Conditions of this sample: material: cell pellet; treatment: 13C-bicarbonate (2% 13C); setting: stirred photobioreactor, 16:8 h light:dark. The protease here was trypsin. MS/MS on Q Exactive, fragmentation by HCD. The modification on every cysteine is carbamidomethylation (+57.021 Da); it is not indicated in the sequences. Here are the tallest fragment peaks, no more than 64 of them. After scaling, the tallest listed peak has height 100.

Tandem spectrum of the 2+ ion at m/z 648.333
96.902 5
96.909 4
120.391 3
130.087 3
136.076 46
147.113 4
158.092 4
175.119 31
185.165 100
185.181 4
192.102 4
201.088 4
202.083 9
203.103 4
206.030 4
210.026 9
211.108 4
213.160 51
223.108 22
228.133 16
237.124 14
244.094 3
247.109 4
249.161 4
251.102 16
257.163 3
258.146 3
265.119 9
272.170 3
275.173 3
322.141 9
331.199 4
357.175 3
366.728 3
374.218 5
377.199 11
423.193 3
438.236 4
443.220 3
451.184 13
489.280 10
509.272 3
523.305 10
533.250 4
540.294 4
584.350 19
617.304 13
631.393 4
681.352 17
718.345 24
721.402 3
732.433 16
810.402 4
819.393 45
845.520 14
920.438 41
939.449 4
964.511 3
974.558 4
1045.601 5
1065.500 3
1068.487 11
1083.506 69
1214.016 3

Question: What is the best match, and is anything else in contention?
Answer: VIYTTTNEAQR
Probability correct: 99%

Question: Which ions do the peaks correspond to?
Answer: a2 at 185.165, y9 at 1083.506, b2 at 213.160, Y immonium at 136.076, y7 at 819.393, y8 at 920.438, y1 at 175.119, y6 at 718.345, internal YT-CO at 237.124, y5 at 617.304, internal YT at 265.119, y3 at 374.218, y9-H2O 2+ at 533.250, internal EA at 201.088, internal TT at 203.103, internal YT-H2O at 247.109, y1-NH3 at 158.092, y9-H2O at 1065.500, internal NE at 244.094
Looks chimeric with: INEEEATAYQK [z=2] - y1 at 147.113, b2 at 228.133, y2 at 275.173, b3 at 357.175, y3 at 438.236, y4 at 509.272, y6 at 681.352, y7 at 810.402, y9 at 1068.487